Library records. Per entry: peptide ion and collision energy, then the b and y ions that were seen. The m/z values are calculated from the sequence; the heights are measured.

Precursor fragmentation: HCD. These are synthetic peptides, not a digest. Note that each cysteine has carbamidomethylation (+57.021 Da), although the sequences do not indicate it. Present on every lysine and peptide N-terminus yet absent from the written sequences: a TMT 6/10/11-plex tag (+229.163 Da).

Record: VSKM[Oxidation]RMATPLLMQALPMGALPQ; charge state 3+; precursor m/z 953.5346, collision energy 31
x=147.0764 y=12 "y1"
x=244.1292 y=100 "y2"
x=329.2386 y=1 "b1"
x=357.2133 y=6 "y3"
x=690.3988 y=2 "b8(2+)"
x=713.3651 y=5 "y7"
x=795.4672 y=4 "b10(2+)"
x=852.0093 y=7 "b11(2+)"
x=917.5295 y=11 "b12(2+)"
x=981.5588 y=12 "b13(2+)"
x=1017.0773 y=37 "b14(2+)"
x=1073.6194 y=56 "b15(2+)"
x=1122.1458 y=1 "b16(2+)"
x=1187.6660 y=2 "b17(2+)"
x=1216.1768 y=5 "b18(2+)"
x=1251.6953 y=17 "b19(2+)"
x=1308.2373 y=13 "b20(2+)"
x=1379.7903 y=1 "b8"

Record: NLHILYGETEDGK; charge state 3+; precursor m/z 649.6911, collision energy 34
x=297.6817 y=100 "b3(2+)"
x=344.2131 y=4 "b1"
x=354.2237 y=88 "b4(2+)"
x=376.2757 y=6 "y1"
x=410.7657 y=45 "b5(2+)"
x=433.2972 y=45 "y2"
x=457.2972 y=24 "b2"
x=492.2974 y=12 "b6(2+)"
x=520.8082 y=11 "b7(2+)"
x=548.3242 y=36 "y3"
x=564.2745 y=2 "y8(2+)"
x=585.3295 y=14 "b8(2+)"
x=594.3561 y=66 "b3"
x=635.8533 y=4 "b9(2+)"
x=677.3668 y=22 "y4"
x=700.3746 y=1 "b10(2+)"
x=707.4402 y=20 "b4"
x=757.8881 y=2 "b11(2+)"
x=778.4144 y=27 "y5"
x=820.5242 y=12 "b5"
x=907.4570 y=6 "y6"
x=964.4785 y=26 "y7"
x=983.5876 y=2 "b6"
x=1040.6090 y=1 "b7"
x=1127.5417 y=16 "y8"
x=1169.6516 y=2 "b8"
x=1240.6259 y=5 "y9"

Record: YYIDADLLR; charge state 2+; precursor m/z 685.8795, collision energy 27
x=175.1190 y=42 "y1"
x=288.2030 y=2 "y2"
x=393.2336 y=20 "b1"
x=401.2871 y=99 "y3"
x=516.3140 y=2 "y4"
x=556.2969 y=13 "b2"
x=587.3511 y=100 "y5"
x=669.3809 y=10 "b3"
x=702.3781 y=5 "y6"
x=784.4079 y=96 "b4"
x=815.4622 y=10 "y7"
x=855.4450 y=5 "b5"
x=970.4719 y=100 "b6"
x=978.5255 y=24 "y8"
x=1083.5560 y=24 "b7"
x=1196.6400 y=18 "b8"

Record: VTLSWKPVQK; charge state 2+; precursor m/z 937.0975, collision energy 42
x=329.2386 y=54 "b1"
x=376.2757 y=39 "y1"
x=430.2863 y=57 "b2"
x=504.3343 y=35 "y2"
x=529.3604 y=5 "y5(2+)"
x=543.3704 y=32 "b3"
x=587.3734 y=9 "b6(2+)"
x=603.4027 y=10 "y3"
x=622.4000 y=2 "y6(2+)"
x=630.4024 y=52 "b4"
x=665.9160 y=3 "y7(2+)"
x=685.4340 y=2 "b8(2+)"
x=700.4555 y=100 "y4"
x=722.4580 y=2 "y8(2+)"
x=816.4817 y=12 "b5"
x=1057.7134 y=11 "y5"
x=1173.7396 y=21 "b6"
x=1243.7927 y=4 "y6"
x=1330.8247 y=4 "y7"

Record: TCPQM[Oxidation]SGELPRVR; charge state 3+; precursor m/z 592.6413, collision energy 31
x=175.1190 y=64 "y1"
x=264.1743 y=14 "y4(2+)"
x=274.1874 y=7 "y2"
x=320.7163 y=79 "y5(2+)"
x=331.2179 y=14 "b1"
x=413.7483 y=7 "y7(2+)"
x=457.2643 y=29 "y8(2+)"
x=491.2485 y=100 "b2"
x=527.3412 y=36 "y4"
x=588.3013 y=21 "b3"
x=640.4253 y=14 "y5"
x=643.3377 y=21 "y11(2+)"
x=716.3599 y=64 "b4"
x=723.3530 y=14 "y12(2+)"
x=751.8683 y=21 "b11(2+)"
x=801.4025 y=21 "b12(2+)"
x=826.4894 y=21 "y7"
x=863.3953 y=14 "b5"
x=913.5214 y=29 "y8"
x=1136.4913 y=29 "b8"